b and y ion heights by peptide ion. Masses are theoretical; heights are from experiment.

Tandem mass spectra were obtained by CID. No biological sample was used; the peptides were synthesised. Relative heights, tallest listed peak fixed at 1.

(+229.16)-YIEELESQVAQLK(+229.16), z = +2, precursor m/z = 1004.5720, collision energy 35
376.2757 = 0.45 y1
393.2336 = 0.38 b1
489.3598 = 0.41 y2
506.3176 = 0.41 b2
617.4184 = 0.38 y3
635.3602 = 0.55 b3
687.3955 = 0.03 y10²⁺
688.4555 = 0.72 y4
764.4028 = 1.00 b4
787.5239 = 0.55 y5
877.4869 = 0.72 b5
915.5825 = 0.31 y6
1006.5294 = 0.14 b6
1093.5615 = 0.31 b7
1131.6571 = 0.41 y8
1221.6200 = 0.52 b8
1244.7412 = 0.31 y9
1320.6885 = 0.45 b9
1373.7838 = 0.31 y10
1391.7256 = 0.24 b10
1502.8263 = 0.21 y11
1519.7842 = 0.17 b11
1615.9104 = 0.21 y12
1632.8682 = 0.14 b12

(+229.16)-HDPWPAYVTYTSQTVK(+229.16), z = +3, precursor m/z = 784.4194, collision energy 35
367.2291 = 0.02 b1
376.2757 = 0.61 y1
383.1977 = 0.02 b4²⁺
431.7241 = 0.03 b5²⁺
446.7687 = 0.02 y6²⁺
467.2426 = 0.11 b6²⁺
475.3441 = 0.58 y2
482.2561 = 0.08 b2
528.3004 = 0.02 y7²⁺
548.7743 = 0.22 b7²⁺
576.3918 = 0.48 y3
578.8242 = 0.03 y8²⁺
579.3088 = 0.02 b3
598.3085 = 0.30 b8²⁺
628.3584 = 0.02 y9²⁺
648.8323 = 0.19 b9²⁺
704.4504 = 0.25 y4
709.8901 = 0.04 y10²⁺
730.3640 = 0.20 b10²⁺
745.4086 = 0.07 y11²⁺
765.3881 = 0.34 b4
791.4824 = 0.20 y5
793.9350 = 0.02 y12²⁺
824.4039 = 0.13 b12²⁺
886.9747 = 0.02 y13²⁺
888.4332 = 0.60 b13²⁺
892.5301 = 0.26 y6
933.4780 = 0.07 b6
935.5010 = 0.02 y14²⁺
938.9570 = 1.00 b14²⁺
988.4912 = 0.54 b15²⁺
993.0145 = 0.01 y15²⁺
1055.5934 = 0.10 y7
1096.5414 = 0.10 b7
1156.6411 = 0.10 y8
1195.6097 = 0.11 b8
1255.7096 = 0.02 y9
1296.6575 = 0.03 b9
1459.7208 = 0.02 b10
1647.8004 = 0.01 b12

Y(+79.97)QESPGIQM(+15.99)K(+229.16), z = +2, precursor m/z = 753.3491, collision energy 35
372.0955 = 0.35 b2
376.2757 = 0.14 y1
459.7676 = 0.77 y6²⁺
501.1381 = 0.12 b3
503.2837 = 0.25 y7²⁺
523.3112 = 0.15 y2
567.8049 = 0.13 y8²⁺
588.1701 = 0.27 b4
631.8342 = 0.03 y9²⁺
651.3697 = 0.44 y3
685.2229 = 0.03 b5
742.2444 = 0.02 b6
764.4538 = 0.04 y4
821.4752 = 0.07 y5
855.3284 = 0.19 b7
918.5280 = 1.00 y6
983.3870 = 0.06 b8
1005.5601 = 0.30 y7
1130.4224 = 0.07 b9
1134.6027 = 0.09 y8

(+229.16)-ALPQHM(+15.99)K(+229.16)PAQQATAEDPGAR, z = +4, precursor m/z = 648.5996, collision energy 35
388.7345 = 0.05 b5²⁺
400.2303 = 1.00 y4
414.2914 = 0.03 b2
427.5898 = 0.08 b7³⁺
462.2522 = 0.05 b6²⁺
526.3060 = 0.08 b10³⁺
568.9922 = 0.23 b11³⁺
572.2731 = 0.05 y11²⁺
626.3538 = 0.18 b13³⁺
639.4027 = 0.08 b4
640.8811 = 0.08 b7²⁺
715.3369 = 0.05 y7
788.9553 = 0.05 b10²⁺
816.3846 = 0.10 y8
834.9470 = 0.05 y14²⁺
852.9846 = 0.03 b11²⁺
887.4218 = 0.05 y9
888.5032 = 0.05 b12²⁺
908.4647 = 0.05 y15²⁺

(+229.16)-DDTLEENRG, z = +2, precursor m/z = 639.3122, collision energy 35
232.1404 = 0.01 y2
345.1971 = 0.33 b1
346.1833 = 0.72 y3
359.1799 = 0.01 y6²⁺
409.7038 = 0.02 y7²⁺
460.2241 = 1.00 b2
467.2173 = 0.07 y8²⁺
475.2259 = 0.41 y4
561.2718 = 0.29 b3
601.7961 = 0.95 b8²⁺
604.2686 = 0.19 y5
674.3558 = 0.37 b4
717.3526 = 0.13 y6
803.3984 = 0.87 b5
818.4003 = 0.93 y7
932.4410 = 0.87 b6
933.4272 = 0.84 y8
1046.4840 = 0.08 b7

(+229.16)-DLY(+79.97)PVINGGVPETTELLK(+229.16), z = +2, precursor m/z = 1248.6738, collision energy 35
376.2757 = 0.10 y1
458.2812 = 0.08 b2
489.3598 = 0.05 y2
602.4438 = 0.06 y3
629.8764 = 0.01 y9²⁺
658.3871 = 0.01 y10²⁺
701.3109 = 0.28 b3
731.4865 = 0.04 y4
743.9194 = 0.01 y12²⁺
798.3636 = 0.02 b4
800.4614 = 0.02 y13²⁺
832.5341 = 0.04 y5
849.9956 = 0.01 y14²⁺
897.4321 = 0.12 b5
898.5220 = 0.05 y15²⁺
933.5818 = 0.09 y6
1010.5161 = 0.23 b6
1020.0368 = 0.02 y16²⁺
1062.6244 = 0.02 y7
1076.5789 = 0.03 y17²⁺
1124.5591 = 0.18 b7
1159.6771 = 1.00 y8
1181.5806 = 0.11 b8
1238.6019 = 0.03 b9
1258.7456 = 0.07 y9
1315.7671 = 0.09 y10
1337.6704 = 0.53 b10
1372.7885 = 0.19 y11
1434.7231 = 0.02 b11
1486.8314 = 0.19 y12
1563.7657 = 0.04 b12
1599.9155 = 0.09 y13
1664.8135 = 0.02 b13
1698.9839 = 0.02 y14
1765.8611 = 0.01 b14
1796.0366 = 0.28 y15
1894.9037 = 0.02 b15

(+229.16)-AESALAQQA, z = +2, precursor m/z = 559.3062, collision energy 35
218.1135 = 0.28 y2
301.2073 = 0.01 b1
346.1721 = 0.20 y3
417.2092 = 0.23 y4
430.2499 = 0.06 b2
517.2819 = 0.04 b3
530.2933 = 0.15 y5
588.3190 = 0.23 b4
601.3304 = 0.03 y6
688.3624 = 0.03 y7
701.4031 = 1.00 b5
772.4402 = 1.00 b6
900.4988 = 0.94 b7

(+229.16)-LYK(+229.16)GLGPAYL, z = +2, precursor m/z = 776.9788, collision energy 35
295.1652 = 0.02 y2
343.2543 = 0.06 b1
463.2551 = 0.03 y4
506.3176 = 0.04 b2
517.3442 = 0.25 b5²⁺
520.2766 = 0.03 y5
545.8549 = 0.33 b6²⁺
594.3813 = 0.10 b7²⁺
629.8998 = 0.70 b8²⁺
690.3821 = 0.02 y7
711.4315 = 1.00 b9²⁺
863.5755 = 0.09 b3
920.5970 = 0.06 b4
1033.6810 = 0.16 b5
1047.6400 = 0.06 y8
1090.7025 = 0.14 b6
1210.7034 = 0.11 y9
1258.7924 = 0.02 b8

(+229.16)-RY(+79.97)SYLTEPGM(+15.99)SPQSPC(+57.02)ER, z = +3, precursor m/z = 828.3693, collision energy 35
304.1616 = 0.01 y2
358.6701 = 0.01 b3²⁺
437.1978 = 0.06 y7²⁺
440.2018 = 0.04 b4²⁺
464.1922 = 0.01 y3
480.7138 = 0.03 y8²⁺
496.7438 = 0.15 b5²⁺
547.2677 = 0.12 b6²⁺
554.2315 = 0.01 y9²⁺
561.2449 = 0.32 y4
582.7422 = 0.02 y10²⁺
611.7890 = 0.61 b7²⁺
629.3010 = 0.02 b2
631.2686 = 1.00 y11²⁺
648.2770 = 0.23 y5
660.3154 = 0.11 b8²⁺
688.8261 = 0.10 b9²⁺
695.7899 = 0.04 y12²⁺
716.3330 = 0.04 b3
746.3138 = 0.03 y13²⁺
762.3438 = 0.28 b10²⁺
776.3356 = 0.08 y6
802.8558 = 0.02 y14²⁺
805.8598 = 0.11 b11²⁺
854.3862 = 0.03 b12²⁺
873.3883 = 0.54 y7
879.3964 = 0.06 b4
918.4155 = 0.17 b13²⁺
927.9035 = 0.01 y16²⁺
960.4203 = 0.28 y8
961.9315 = 0.17 b14²⁺
992.4804 = 0.13 b5
1010.4579 = 0.02 b15²⁺
1049.4183 = 0.05 y17²⁺
1090.4731 = 0.03 b16²⁺
1093.5281 = 0.04 b6
1107.4558 = 0.05 y9
1154.9945 = 0.05 b17²⁺
1164.4772 = 0.09 y10
1222.5707 = 0.47 b7
1261.5300 = 0.46 y11
1376.6449 = 0.02 b9
1390.5726 = 0.02 y12
1491.6202 = 0.02 y13

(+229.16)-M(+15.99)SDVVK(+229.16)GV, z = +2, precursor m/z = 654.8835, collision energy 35
377.2056 = 0.08 b1
464.2376 = 0.02 b2
532.3656 = 0.23 y3
567.8333 = 0.35 b6²⁺
579.2646 = 0.47 b3
596.3440 = 0.12 b7²⁺
631.4340 = 0.19 y4
678.3330 = 0.08 b4
730.5024 = 1.00 y5
777.4014 = 0.11 b5
845.5294 = 0.13 y6
932.5614 = 0.26 y7
1134.6593 = 0.01 b6

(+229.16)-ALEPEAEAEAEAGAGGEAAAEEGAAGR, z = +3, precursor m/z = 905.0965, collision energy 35
301.2073 = 0.05 b1
303.1775 = 0.17 y3
345.1643 = 0.06 y7²⁺
374.2146 = 0.09 y4
414.2914 = 0.09 b2
416.2014 = 0.03 y9²⁺
431.2361 = 0.34 y5
516.2413 = 0.05 y11²⁺
543.3340 = 0.28 b3
560.2787 = 0.38 y6
573.2627 = 0.05 y13²⁺
637.2920 = 0.05 y15²⁺
672.8105 = 0.14 y16²⁺
689.3213 = 0.35 y7
737.3318 = 0.06 y17²⁺
760.3584 = 0.60 y8
769.4293 = 0.12 b5
772.8504 = 0.11 y18²⁺
831.3955 = 1.00 y9
837.3717 = 0.05 y19²⁺
840.4664 = 0.31 b6
872.8903 = 0.95 y20²⁺
937.4116 = 0.05 y21²⁺
969.5090 = 0.14 b7
1031.4752 = 0.12 y11
1037.4514 = 0.02 y23²⁺
1040.5461 = 0.18 b8
1085.9778 = 0.06 y24²⁺
1088.4967 = 0.26 y12
1145.5182 = 0.37 y13
1150.4991 = 0.03 y25²⁺
1169.5887 = 0.22 b9
1207.0411 = 0.17 y26²⁺
1216.5553 = 0.11 y14
1240.6259 = 0.11 b10
1273.5768 = 0.11 y15
1344.6139 = 0.05 y16
1369.6685 = 0.25 b11
1440.7056 = 0.28 b12
1497.7271 = 0.08 b13
1544.6936 = 0.03 y18
1568.7642 = 0.20 b14
1625.7856 = 0.05 b15
1682.8071 = 0.02 b16
1811.8496 = 0.02 b17
1882.8868 = 0.02 b18
1953.9240 = 0.02 b19